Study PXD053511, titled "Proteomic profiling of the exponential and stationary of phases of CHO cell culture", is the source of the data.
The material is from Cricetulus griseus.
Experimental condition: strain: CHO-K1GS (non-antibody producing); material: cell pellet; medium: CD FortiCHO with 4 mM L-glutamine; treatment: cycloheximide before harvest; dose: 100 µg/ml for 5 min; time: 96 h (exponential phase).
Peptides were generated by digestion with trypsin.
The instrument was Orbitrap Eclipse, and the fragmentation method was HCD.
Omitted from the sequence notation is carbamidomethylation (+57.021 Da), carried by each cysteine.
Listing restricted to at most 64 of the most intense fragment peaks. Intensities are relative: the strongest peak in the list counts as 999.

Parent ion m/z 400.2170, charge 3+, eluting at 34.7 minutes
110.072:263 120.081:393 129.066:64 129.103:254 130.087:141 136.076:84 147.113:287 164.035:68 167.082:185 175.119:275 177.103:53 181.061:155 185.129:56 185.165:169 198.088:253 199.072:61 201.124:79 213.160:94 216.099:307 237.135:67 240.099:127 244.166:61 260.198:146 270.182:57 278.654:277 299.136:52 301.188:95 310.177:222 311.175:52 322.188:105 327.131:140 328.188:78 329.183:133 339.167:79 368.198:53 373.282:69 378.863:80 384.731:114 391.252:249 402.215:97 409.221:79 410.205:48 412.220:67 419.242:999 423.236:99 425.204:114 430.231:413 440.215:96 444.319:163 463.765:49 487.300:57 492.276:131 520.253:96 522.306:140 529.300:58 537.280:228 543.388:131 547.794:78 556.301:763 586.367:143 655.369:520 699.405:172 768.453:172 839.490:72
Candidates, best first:
* SQGSALVHPFR - 99%
Modified residues: none
Elemental formula: C53H83N17O15
Calculated mass: 1197.6255 Da
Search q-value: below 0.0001
Protein match: NOP14 nucleolar protein (Nop14, A0A8C2LPU1)
Location: 635-645
Observed mass: 1197.629 Da
Order taken from the database: S1-Q2
Fragment ions: imm(H) (110.07), imm(F) (120.08), y1 (175.12), internal AL (185.13), internal LV-CO (185.17), b2-H2O (198.09), b2-NH3 (199.07), internal LV (213.16), b2 (216.10), internal VH (237.14), y4^2 (278.65), y2 (322.19), y5^2 (328.19), internal GSAL (329.18), y6^2 (384.73), y3-NH3 (402.22), y3 (419.24), b9-H2O^2 (430.23), y8^2 (463.77), y9^2 (492.28), y10-NH3^2 (547.79), y4 (556.30), y5 (655.37), y6 (768.45), y7 (839.49)